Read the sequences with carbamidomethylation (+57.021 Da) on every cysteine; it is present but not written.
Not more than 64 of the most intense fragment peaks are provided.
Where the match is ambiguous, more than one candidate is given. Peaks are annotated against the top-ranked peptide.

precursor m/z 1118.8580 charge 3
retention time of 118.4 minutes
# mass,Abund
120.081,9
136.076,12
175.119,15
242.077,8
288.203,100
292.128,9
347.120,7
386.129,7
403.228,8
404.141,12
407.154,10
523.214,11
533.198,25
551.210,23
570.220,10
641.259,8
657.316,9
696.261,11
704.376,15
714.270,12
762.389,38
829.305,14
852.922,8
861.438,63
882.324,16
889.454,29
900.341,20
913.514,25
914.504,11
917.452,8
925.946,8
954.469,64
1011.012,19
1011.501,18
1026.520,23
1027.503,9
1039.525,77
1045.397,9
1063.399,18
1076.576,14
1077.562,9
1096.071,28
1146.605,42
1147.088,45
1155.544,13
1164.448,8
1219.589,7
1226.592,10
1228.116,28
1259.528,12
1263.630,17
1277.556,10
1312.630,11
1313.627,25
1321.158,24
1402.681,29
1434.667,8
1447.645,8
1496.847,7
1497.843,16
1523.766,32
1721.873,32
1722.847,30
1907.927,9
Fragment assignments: [(175.119, "y1"), (288.203, "y2"), (403.228, "y3"), (704.376, "y6"), (889.454, "y8"), (1026.520, "y9"), (1155.544, "y10"), (1226.592, "y11"), (1313.627, "y12"), (657.316, "y12^2"), (1523.766, "y14"), (762.389, "y14^2"), (1721.873, "y16"), (861.438, "y16^2"), (925.946, "y17^2"), (1907.927, "y18"), (954.469, "y18^2"), (1011.012, "y19^2"), (1039.525, "y20^2"), (1096.071, "y21^2"), (1146.605, "y22^2"), (1228.116, "y23^2"), (1263.630, "y24^2"), (1321.158, "y25^2"), (1402.681, "y26^2"), (347.120, "b4"), (404.141, "b5"), (551.210, "b6"), (714.270, "b7"), (829.305, "b8"), (900.341, "b9"), (1063.399, "b10"), (1164.448, "b11"), (1277.556, "b12"), (1447.645, "b14"), (852.922, "y16-NH3^2"), (917.452, "y17-NH3^2"), (1219.589, "y23-NH3^2"), (1312.630, "y25-NH3^2"), (242.077, "b3-H2O"), (386.129, "b5-H2O"), (533.198, "b6-H2O"), (696.261, "b7-H2O"), (882.324, "b9-H2O"), (1045.397, "b10-H2O"), (1259.528, "b12-H2O"), (523.214, "a6"), (292.128, "int SGF"), (407.154, "int DSGF"), (120.081, "imm(F)"), (136.076, "imm(Y)")]
Peptide: GSDSGFYDAYTLGLGEPTPISAEHGQGMLDLR
Reliability: 0.50
Could also be: GSDSGFYDAYTLGLGEPTPISAEHGQGMIDLR, probability 0.50
I/L variants: identical fragment masses.

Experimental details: Protein cleavage by trypsin. Instrument and fragmentation method: Orbitrap Exploris 480, HCD.